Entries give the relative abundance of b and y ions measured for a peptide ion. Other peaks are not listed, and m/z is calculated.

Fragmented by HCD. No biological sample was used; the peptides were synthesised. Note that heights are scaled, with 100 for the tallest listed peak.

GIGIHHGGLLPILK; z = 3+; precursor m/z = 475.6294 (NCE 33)
147.11;62 = y1
171.11;37 = b2
228.13;25 = b3
235.67;7 = y4^2
260.20;80 = y2
308.17;70 = b6^2
336.68;5 = b7^2
341.22;6 = b4
365.19;15 = b8^2
373.28;8 = y3
421.74;9 = b9^2
470.33;100 = y4
474.31;42 = y9^2
478.28;42 = b5
526.80;4 = b11^2
542.83;44 = y10^2
583.42;13 = y5
599.38;2 = y11^2
615.34;19 = b6
627.89;78 = y12^2
672.36;37 = b7
696.50;3 = y6
729.38;7 = b8
753.52;11 = y7
810.54;67 = y8
842.46;19 = b9
947.60;60 = y9
955.55;15 = b10
1084.66;3 = y10

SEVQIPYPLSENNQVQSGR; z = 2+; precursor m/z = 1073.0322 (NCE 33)
175.12;4 = y1
217.08;27 = b2
232.14;1 = y2
316.15;21 = b3
319.17;4 = y3
444.21;25 = b4
447.23;6 = y4
546.30;3 = y5
557.29;6 = b5
664.83;16 = y12^2
674.36;2 = y6
746.36;3 = y13^2
794.89;4 = y14^2
851.43;2 = y15^2
902.44;6 = y8
1031.49;3 = y9
1118.52;11 = y10
1231.60;3 = y11
1328.66;31 = y12
1491.72;5 = y13
1588.77;100 = y14
1701.86;4 = y15

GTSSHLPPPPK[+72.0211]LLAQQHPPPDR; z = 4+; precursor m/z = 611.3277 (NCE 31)
159.08;3 = b2
175.12;46 = y1
290.15;3 = y2
291.16;3 = y5^2
292.15;1 = b6^2
340.67;48 = b7^2
359.69;2 = y6^2
387.20;6 = y3
389.20;58 = b8^2
391.21;2 = b11^3
437.72;12 = b9^2
470.20;7 = b5
484.25;28 = y4
486.25;4 = b10^2
487.74;5 = y8^2
523.26;21 = y9^2
523.62;2 = y13^3
555.97;16 = y14^3
579.80;25 = y10^2
581.30;100 = y5
583.28;34 = b6
586.31;6 = b11^2
620.68;2 = y16^3
636.35;27 = y11^2
642.85;1 = b12^2
680.34;37 = b7
699.39;3 = b13^2
718.36;14 = y6
736.40;11 = y12^2
762.08;1 = y20^3
777.39;14 = b8
784.93;65 = y13^2
833.46;37 = y14^2
846.42;8 = y7
874.44;5 = b9
881.98;1 = y15^2
930.51;1 = y16^2
931.50;2 = b17^2
971.49;1 = b10
974.48;9 = y8
1045.52;10 = y9
1158.60;7 = y10
1171.61;2 = b11
1271.69;4 = y11
1284.69;1 = b12
1471.80;1 = y12

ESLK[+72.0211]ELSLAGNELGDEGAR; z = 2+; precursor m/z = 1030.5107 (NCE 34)
175.12;23 = y1
217.08;6 = b2
303.18;21 = y3
330.17;32 = b3
432.22;47 = y4
530.28;15 = b4
547.25;7 = y5
604.27;19 = y6
659.32;9 = b5
717.35;20 = y7
772.41;4 = b6
846.40;9 = y8
859.44;3 = b7
960.44;14 = y9
1017.46;93 = y10
1088.50;100 = y11
1201.58;43 = y12
1288.61;93 = y13
1401.70;57 = y14
1530.74;37 = y15
1730.86;3 = y16
1814.87;4 = b17

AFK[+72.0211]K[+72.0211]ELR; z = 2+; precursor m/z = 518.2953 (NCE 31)
175.12;31 = y1
219.11;20 = b2
288.20;28 = y2
374.70;1 = b5^2
409.24;42 = y5^2
417.25;27 = y3
419.23;18 = b3
482.78;30 = y6^2
617.36;89 = y4
619.34;3 = b4
748.39;1 = b5
817.48;100 = y5
861.47;1 = b6
964.55;7 = y6

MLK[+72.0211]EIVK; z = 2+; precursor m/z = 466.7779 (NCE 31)
147.11;42 = y1
245.13;13 = b2
246.18;15 = y2
344.72;3 = y5^2
359.27;11 = y3
401.26;15 = y6^2
445.25;11 = b3
488.31;17 = y4
574.29;10 = b4
687.37;5 = b5
688.42;100 = y5
786.44;1 = b6
801.51;59 = y6

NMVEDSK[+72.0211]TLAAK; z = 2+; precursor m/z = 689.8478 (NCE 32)
147.11;44 = y1
218.15;16 = y2
246.09;100 = b2
289.19;22 = y3
345.16;46 = b3
402.27;15 = y4
453.25;1 = y8^2
503.32;10 = y5
517.77;2 = y9^2
567.31;2 = y10^2
703.43;9 = y6
790.47;28 = y7
905.49;29 = y8
1034.54;98 = y9
1090.51;1 = b9
1133.60;44 = y10
1264.65;1 = y11

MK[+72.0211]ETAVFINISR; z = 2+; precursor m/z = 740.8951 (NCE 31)
175.12;25 = y1
262.15;12 = y2
332.16;76 = b2
375.24;8 = y3
461.21;31 = b3
489.28;23 = y4
562.25;10 = b4
575.32;2 = y10^2
602.36;26 = y5
633.29;6 = b5
675.37;2 = y11^2
749.43;60 = y6
848.50;47 = y7
879.43;1 = b7
919.54;39 = y8
1020.58;80 = y9
1149.63;100 = y10
1349.74;4 = y11

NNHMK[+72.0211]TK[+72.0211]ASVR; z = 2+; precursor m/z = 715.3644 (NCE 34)
175.12;56 = y1
361.22;10 = y3
366.15;40 = b3
432.26;16 = y4
497.19;18 = b4
601.32;95 = y9^2
632.37;21 = y5
697.31;12 = b5
733.42;55 = y6
933.54;89 = y7
1064.58;100 = y8
1201.64;17 = y9

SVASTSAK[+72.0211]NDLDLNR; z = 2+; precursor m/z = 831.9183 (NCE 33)
175.12;100 = y1
187.11;59 = b2
258.14;52 = b3
289.16;20 = y2
345.18;41 = b4
402.25;32 = y3
517.27;23 = y4
530.28;48 = y8^2
630.36;25 = y5
745.38;17 = y6
859.43;70 = y7
1059.54;88 = y8
1130.58;57 = y9
1217.61;91 = y10
1318.66;34 = y11
1405.69;25 = y12
1476.73;29 = y13

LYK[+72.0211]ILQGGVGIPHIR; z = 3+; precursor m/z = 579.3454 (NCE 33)
175.12;17 = y1
213.13;3 = y3^2
261.66;24 = y4^2
277.15;5 = b2
288.20;4 = y2
346.71;2 = y6^2
425.26;7 = y3
444.76;8 = b7^2
453.27;2 = y9^2
473.27;4 = b8^2
477.27;39 = b3
517.30;1 = y10^2
522.31;100 = y4
573.84;2 = y11^2
590.35;15 = b4
630.38;1 = y12^2
635.40;6 = y5
692.42;46 = y6
703.44;4 = b5
791.49;6 = y7
831.50;2 = b6
848.51;7 = y8
888.52;2 = b7
905.53;40 = y9
945.54;7 = b8
1033.59;12 = y10
1101.63;2 = b10
1146.67;10 = y11
1259.76;2 = y12

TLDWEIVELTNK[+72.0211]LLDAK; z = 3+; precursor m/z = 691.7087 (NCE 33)
147.11;13 = y1
215.14;13 = b2
330.17;22 = b3
516.25;22 = b4
645.29;51 = b5
758.37;100 = b6
1099.57;5 = b9

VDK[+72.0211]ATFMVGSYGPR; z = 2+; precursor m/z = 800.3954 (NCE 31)
175.12;51 = y1
215.10;6 = b2
329.19;32 = y3
368.19;4 = y7^2
415.22;99 = b3
486.26;15 = b4
492.26;11 = y4
511.25;1 = b9^2
557.77;1 = y10^2
579.29;24 = y5
587.30;8 = b5
593.29;8 = y11^2
636.30;96 = b11^2
636.31;96 = y6
734.37;5 = b6
735.38;53 = y7
865.41;7 = b7
866.42;70 = y8
964.48;3 = b8
1013.49;88 = y9
1021.50;2 = b9
1108.53;2 = b10
1114.54;100 = y10
1185.57;54 = y11
1385.69;5 = y12
1425.67;1 = b13
1500.72;8 = y13

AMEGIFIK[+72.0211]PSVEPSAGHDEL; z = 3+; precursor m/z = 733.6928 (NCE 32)
132.10;10 = y1
203.08;47 = b2
332.13;11 = b3
389.15;28 = b4
502.23;15 = b5
513.23;10 = y4
530.28;2 = b9^2
570.25;20 = y5
619.29;25 = y12^2
641.29;14 = y6
649.30;22 = b6
719.35;16 = y13^2
728.32;19 = y7
736.38;7 = b13^2
762.39;13 = b7
825.37;100 = y8
843.92;12 = b16^2
849.42;6 = y15^2
934.48;2 = y17^2
954.42;6 = y9
962.50;9 = b8
999.00;3 = y18^2
1053.48;4 = y10
1064.52;1 = y19^2
1140.52;9 = y11
1237.57;35 = y12
1245.65;2 = b11